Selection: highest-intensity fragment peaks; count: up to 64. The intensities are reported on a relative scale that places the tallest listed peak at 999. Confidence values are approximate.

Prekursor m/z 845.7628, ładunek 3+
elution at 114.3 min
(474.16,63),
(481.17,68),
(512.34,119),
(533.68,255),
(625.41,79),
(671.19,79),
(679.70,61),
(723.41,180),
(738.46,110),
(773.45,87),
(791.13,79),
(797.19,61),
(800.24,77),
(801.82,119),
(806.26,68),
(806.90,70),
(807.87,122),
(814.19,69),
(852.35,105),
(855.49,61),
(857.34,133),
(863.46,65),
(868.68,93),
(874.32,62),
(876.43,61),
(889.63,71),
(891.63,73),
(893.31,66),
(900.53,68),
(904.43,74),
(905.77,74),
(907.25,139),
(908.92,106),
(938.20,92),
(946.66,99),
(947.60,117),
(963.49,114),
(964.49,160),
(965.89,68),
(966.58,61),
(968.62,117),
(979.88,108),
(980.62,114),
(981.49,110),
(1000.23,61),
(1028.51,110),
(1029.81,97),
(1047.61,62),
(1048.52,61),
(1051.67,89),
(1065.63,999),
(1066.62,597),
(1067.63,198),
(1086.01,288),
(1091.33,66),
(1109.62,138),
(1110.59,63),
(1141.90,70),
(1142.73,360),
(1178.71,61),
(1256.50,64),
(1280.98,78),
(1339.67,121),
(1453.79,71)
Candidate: DHLDELEEQFTIPTELLHRVT
Match confidence: very strong
Alternatives: none
Modifications: none
Calculated mass: 2534.2653 Da
Intensity explained: 48%
From protein: Hexokinase-1 (hxk1, Q09756)
Observed mass: 2534.267 Da
Peak assignments: b4 (481.17); y4 (512.34); y5 (625.41); b6 (723.41); y6 (738.46); b19+++ (773.45); b7 (852.35); y15++ (907.25); b8-H2O or y16++ (963.49); b8-NH3 (964.49); y8 (968.62); y17++ (1028.51); y9-H2O (1047.61); y9 (1065.63); y9 isotope (1066.62); y18++ (1086.01); b9 (1109.62); b9 isotope (1110.59); y10 (1178.71); b10 (1256.50); b11-H2O (1339.67)

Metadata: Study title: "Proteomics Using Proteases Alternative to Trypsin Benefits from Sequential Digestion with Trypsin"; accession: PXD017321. This one is from Schizosaccharomyces pombe OY26. The sample: strain: oy26; material: whole cell lysate; extract: in-gel digest with AspN. The peptides come from proteins digested with Asp-N. Setup: LTQ Orbitrap Elite, CID. Fragment m/z values are accurate only to about 0.5.